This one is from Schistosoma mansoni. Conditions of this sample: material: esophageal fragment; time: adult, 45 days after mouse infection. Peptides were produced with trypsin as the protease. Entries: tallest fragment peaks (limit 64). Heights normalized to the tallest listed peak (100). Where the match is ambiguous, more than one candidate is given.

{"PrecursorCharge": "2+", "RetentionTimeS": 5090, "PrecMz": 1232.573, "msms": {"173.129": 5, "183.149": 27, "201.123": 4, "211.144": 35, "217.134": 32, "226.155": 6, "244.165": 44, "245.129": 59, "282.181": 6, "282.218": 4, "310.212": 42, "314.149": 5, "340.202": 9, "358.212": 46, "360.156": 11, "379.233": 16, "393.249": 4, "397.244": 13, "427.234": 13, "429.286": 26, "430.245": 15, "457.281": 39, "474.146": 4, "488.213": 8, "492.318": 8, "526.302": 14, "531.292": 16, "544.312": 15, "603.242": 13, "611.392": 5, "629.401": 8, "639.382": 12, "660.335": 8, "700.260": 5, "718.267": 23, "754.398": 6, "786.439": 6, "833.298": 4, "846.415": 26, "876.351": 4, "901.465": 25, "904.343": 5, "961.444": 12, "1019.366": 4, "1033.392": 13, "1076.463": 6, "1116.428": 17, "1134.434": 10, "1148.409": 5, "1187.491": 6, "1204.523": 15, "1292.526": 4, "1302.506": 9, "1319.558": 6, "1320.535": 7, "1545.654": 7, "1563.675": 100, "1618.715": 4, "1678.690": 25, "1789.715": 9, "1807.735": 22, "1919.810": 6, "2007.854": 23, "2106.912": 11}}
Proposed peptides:
1) FPIVSIEDPFDQDDWETWPK: 0.99
Formula: C116H158N24O36
Theoretical neutral mass: 2463.1271 Da
Explained intensity: 83%
Order taken from the database: F1-P2, P9-F10, P19-K20
Fragment assignments: {"173.129": "int(SI-CO)", "183.149": "int(PI-CO)", "201.123": "int(SI)", "211.144": "int(PI)", "217.134": "a2+", "226.155": "y2-H2O+", "244.165": "y2+", "245.129": "b2+", "310.212": "int(PIV)", "340.202": "b3-H2O+", "358.212": "b3+", "360.156": "int(DPF)", "397.244": "int(PIVS)", "429.286": "a4+", "430.245": "y3+", "457.281": "b4+", "474.146": "int(DQDD)", "488.213": "int(PFDQ)", "526.302": "b5-H2O+", "531.292": "y4+", "544.312": "b5+", "603.242": "int(PFDQD)", "639.382": "b6-H2O+", "660.335": "y5+", "718.267": "int(PFDQDD)", "786.439": "b7+", "846.415": "y6+", "901.465": "b8+", "961.444": "y7+", "1076.463": "y8+", "1187.491": "y9-NH3+", "1204.523": "y9+", "1319.558": "y10+", "1545.654": "y12-H2O+", "1563.675": "y12+", "1618.715": "b14+", "1678.690": "y13+", "1789.715": "y14-H2O+", "1807.735": "y14+", "2007.854": "y16+", "2106.912": "y17+"}